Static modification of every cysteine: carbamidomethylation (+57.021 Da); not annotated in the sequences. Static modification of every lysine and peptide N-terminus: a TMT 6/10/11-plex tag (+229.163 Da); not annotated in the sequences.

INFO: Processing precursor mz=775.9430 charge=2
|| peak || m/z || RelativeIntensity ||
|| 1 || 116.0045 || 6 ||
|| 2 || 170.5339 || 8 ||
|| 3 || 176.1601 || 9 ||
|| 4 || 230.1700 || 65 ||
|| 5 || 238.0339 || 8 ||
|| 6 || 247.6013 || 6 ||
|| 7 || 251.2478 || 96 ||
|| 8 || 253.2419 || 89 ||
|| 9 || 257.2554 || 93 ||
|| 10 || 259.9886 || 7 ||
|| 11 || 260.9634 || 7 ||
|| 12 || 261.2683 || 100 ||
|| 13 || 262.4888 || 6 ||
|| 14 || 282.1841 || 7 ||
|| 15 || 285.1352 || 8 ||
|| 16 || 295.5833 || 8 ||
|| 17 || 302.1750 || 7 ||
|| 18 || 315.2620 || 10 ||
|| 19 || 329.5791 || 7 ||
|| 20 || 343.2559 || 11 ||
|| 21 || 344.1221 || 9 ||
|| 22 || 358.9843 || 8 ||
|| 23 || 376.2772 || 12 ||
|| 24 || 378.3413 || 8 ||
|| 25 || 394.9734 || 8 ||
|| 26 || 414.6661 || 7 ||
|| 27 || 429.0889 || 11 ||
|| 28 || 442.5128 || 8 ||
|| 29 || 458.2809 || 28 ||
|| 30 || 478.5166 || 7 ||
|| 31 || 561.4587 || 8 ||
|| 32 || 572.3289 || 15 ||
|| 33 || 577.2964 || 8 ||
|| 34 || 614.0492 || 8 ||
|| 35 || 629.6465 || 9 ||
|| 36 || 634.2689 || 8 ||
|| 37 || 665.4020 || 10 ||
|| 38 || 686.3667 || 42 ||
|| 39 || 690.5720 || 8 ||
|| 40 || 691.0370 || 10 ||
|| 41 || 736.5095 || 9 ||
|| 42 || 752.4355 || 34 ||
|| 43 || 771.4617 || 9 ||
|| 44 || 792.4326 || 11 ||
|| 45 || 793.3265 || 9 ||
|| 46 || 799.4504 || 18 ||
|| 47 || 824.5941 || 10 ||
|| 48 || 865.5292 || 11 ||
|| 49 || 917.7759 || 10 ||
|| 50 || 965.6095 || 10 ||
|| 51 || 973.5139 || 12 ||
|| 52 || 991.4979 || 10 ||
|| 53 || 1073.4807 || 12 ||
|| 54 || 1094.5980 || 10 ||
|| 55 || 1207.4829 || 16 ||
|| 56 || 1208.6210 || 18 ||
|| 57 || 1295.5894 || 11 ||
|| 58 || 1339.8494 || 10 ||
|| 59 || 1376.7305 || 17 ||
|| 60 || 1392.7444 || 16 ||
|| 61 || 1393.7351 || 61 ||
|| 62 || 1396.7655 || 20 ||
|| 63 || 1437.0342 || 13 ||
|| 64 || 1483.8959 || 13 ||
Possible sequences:
1) LDNNISSTTK (0.99)
PTMs: only the fixed ones
Theoretical neutral mass: 1549.8717 Da
Precursor mass error: -0.2 ppm
Intensity explained: 24%
Bond coverage: 8 of 9
Protein match: Transportin-3 (MGAL_10B075461, A0A8B6E227)
Location: 837-846
Taxon: Mytilus galloprovincialis
Residues whose order the peaks leave open: none
Peak annotations: y1 (376.2772), y4 (665.4020), y5 (752.4355), y9 (1208.6210), b1 (343.2559), b2 (458.2809), b3 (572.3289), b4 (686.3667), b5 (799.4504), b7 (973.5139), a1 (315.2620), intact tag (230.1700)

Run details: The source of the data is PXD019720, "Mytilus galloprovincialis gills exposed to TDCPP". In terms of species, the sample is from Mytilus galloprovincialis. Experimental condition: run type: fraction series; material: gills; mixed conditions: control, solvent control (acetone) and TDCPP 10 µg/L at 7 and 28 days; extract: high pH reversed-phase peptide fraction; fraction: fraction 4. Digest: trypsin. Recorded on LTQ Orbitrap Elite.